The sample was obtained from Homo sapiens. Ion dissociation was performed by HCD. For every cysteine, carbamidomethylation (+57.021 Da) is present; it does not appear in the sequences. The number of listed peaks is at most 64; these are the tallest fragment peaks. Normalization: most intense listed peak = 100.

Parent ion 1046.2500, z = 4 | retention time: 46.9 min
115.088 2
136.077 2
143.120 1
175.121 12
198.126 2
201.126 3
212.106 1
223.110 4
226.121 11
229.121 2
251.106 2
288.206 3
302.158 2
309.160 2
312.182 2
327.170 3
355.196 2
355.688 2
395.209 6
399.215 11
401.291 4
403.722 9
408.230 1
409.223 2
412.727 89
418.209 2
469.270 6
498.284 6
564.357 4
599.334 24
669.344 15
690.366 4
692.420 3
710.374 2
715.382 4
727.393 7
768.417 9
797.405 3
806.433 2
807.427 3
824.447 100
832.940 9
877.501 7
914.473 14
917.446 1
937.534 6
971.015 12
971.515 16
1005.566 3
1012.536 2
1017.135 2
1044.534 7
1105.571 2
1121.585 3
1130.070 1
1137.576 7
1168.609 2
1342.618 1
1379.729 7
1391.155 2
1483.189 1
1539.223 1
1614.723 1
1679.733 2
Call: (pyro)-QPYFSRCNSIRVESGCWMLYERPNYQGQQYLLR
Certainty: fairly confident, 90%
Mods: cyclisation to pyroglutamate on the N-terminus
Monoisotopic mass: 4180.9458 Da
Precursor mass error: +6.0 ppm
Bonds covered: 12 of 32
Protein: Gamma-crystallin C (CRYGC, P07315)
Protein positions: 27-59
Taxon: Homo sapiens
Precursor neutral mass: 4180.971 Da
Fragment matches:
  136.077 immonium Y
  175.121 y1
  288.206 y2
  401.291 y3
  564.357 y4
  690.366 y11^2+
  692.420 y5
  768.417 y12^2+
  832.940 y13^2+
  877.501 y7
  914.473 y14^2+
  971.015 y15^2+
  971.515 y15^2+ iso1
  1005.566 y8
  1379.729 y11